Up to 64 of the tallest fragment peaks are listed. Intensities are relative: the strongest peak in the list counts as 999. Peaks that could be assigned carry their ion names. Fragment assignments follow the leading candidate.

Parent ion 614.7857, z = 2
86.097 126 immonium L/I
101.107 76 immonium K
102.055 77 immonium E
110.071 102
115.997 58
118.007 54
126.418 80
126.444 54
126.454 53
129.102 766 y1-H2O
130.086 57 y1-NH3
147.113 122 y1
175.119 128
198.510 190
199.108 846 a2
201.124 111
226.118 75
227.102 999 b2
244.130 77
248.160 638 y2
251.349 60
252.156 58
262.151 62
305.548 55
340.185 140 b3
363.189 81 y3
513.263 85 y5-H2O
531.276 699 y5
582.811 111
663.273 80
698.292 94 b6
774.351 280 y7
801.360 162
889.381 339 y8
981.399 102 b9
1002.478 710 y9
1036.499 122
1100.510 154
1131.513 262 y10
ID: PELDNEPADTK, probability 99%
Modified residues: none | Error: -4.1 ppm | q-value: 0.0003 | Protein: peptidylprolyl isomerase (SMACR_06278, A0A8S9A301) | Location: 256-266 | Organism: Sordaria macrospora | Measured neutral mass: 1227.557 Da

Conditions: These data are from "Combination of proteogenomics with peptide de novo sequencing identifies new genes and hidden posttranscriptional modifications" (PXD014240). Material from Sordaria macrospora was analysed. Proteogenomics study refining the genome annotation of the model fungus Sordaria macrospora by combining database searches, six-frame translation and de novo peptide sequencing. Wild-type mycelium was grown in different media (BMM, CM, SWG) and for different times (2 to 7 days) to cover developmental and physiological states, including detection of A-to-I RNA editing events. Sample details: strain: R19027 (wild type); genotype: wild type; genome: PRJNA391581; material: mycelium; time: 7 days; medium: BMM liquid medium; method: trypsin digestion, pH 8. Cleaved with trypsin.